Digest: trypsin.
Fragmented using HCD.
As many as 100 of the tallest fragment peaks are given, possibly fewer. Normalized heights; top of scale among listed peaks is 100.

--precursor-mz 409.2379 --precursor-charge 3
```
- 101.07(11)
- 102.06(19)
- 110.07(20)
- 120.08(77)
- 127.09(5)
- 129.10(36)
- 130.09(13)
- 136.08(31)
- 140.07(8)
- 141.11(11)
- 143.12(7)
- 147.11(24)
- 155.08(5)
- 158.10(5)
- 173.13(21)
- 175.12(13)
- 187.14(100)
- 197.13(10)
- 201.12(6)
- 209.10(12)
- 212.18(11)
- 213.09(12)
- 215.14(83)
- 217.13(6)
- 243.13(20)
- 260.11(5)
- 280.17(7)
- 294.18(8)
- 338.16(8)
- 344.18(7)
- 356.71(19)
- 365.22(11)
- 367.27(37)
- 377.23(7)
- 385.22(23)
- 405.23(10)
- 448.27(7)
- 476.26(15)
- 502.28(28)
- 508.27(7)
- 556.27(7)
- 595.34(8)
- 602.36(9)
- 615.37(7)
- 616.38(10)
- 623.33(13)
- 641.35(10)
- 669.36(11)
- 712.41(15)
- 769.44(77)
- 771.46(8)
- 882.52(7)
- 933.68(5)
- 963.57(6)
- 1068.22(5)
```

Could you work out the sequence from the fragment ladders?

The neutral mass is 1224.692 Da for the 3+ precursor at m/z 409.2379.

y-ion ladder, read starting at the C-terminus, from H2O plus a proton (19.018):
y1 147.11: +128.09 = K
y2 294.18: +147.07 = F
y3 365.22: +71.04 = A
y4 502.28: +137.06 = H
y5 615.37: +113.09 = L/I
y6 712.41: +97.04 = P
y7 769.44: +57.03 = G
y8 882.52: +113.08 = L/I
Last y -> MH+ (whole peptide): 343.18 = residues not identified by this step

Here is the b series, read from the N-terminus and starting from a proton (1.007):
b2 243.13: +242.12 = perhaps E + L/I, or K + N (order unknown)
b3 344.18: +101.05 = T

The steps fix [242.12]TLGPLHAFK, where a mass stands for residues that they leave open. L = Leu or Ile.

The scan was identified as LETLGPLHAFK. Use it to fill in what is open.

LE weighs 242.127, for the gap of 242.12.
Calculated mass 1224.687 Da; observed 1224.692 Da.

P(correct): 99%
Assignments:
m/z 102.06: immonium E
m/z 110.07: immonium H
m/z 120.08: immonium F
m/z 127.09: internal-GP-CO
m/z 129.10: y1-H2O
m/z 130.09: y1-NH3
m/z 147.11: y1
m/z 155.08: internal-GP
m/z 209.10: internal-HA
m/z 215.14: a2
m/z 243.13: b2
m/z 294.18: y2
m/z 344.18: b3
m/z 356.71: y6^2+
m/z 365.22: y3
m/z 385.22: y7^2+
m/z 405.23: internal-GPLH
m/z 502.28: y4
m/z 615.37: y5
m/z 712.41: y6
m/z 769.44: y7
m/z 882.52: y8